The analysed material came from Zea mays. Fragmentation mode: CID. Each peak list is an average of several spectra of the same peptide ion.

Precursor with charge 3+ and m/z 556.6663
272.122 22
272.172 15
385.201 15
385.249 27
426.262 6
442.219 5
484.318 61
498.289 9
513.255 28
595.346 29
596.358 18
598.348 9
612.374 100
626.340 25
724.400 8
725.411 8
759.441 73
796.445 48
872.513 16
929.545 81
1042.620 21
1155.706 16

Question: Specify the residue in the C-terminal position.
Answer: It is arginine (R).

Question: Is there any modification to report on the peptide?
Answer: The answer is no.

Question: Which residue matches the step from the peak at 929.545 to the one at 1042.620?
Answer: They sit 113.075 apart, and that matches leucine or isoleucine (L/I) (residue mass 113.084).

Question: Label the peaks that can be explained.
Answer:
272.17	y2 +PR
385.25	y3 +L
484.32	y4 +V
612.37	y5 +Q
759.44	y6 +F
872.51	y7 +L
929.55	y8 +G
1042.62	y9 +L
1155.71	y10 +I
272.12	b3 +AEA
385.20	b4 +L
513.26	b5 +Q
626.34	b6 +I
796.45	b8 +LG
595.35	y5-17
598.35	a6
426.26	int(ALQI)
442.22	int(EALQ)
596.36	y5-17 M+1

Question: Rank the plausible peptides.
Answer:
  AEALQILGLFQVLPR 99%

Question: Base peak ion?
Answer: m/z 612.374: y5, the last 5 residues (QVLPR), charge 1+.

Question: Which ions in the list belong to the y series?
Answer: y2, y3, y4, y5, y6, y7, y8, y9 and y10.

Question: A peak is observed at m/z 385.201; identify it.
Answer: The peak at m/z 385.201 comes from b4, that is, the first 4 residues (AEAL), charge 1+.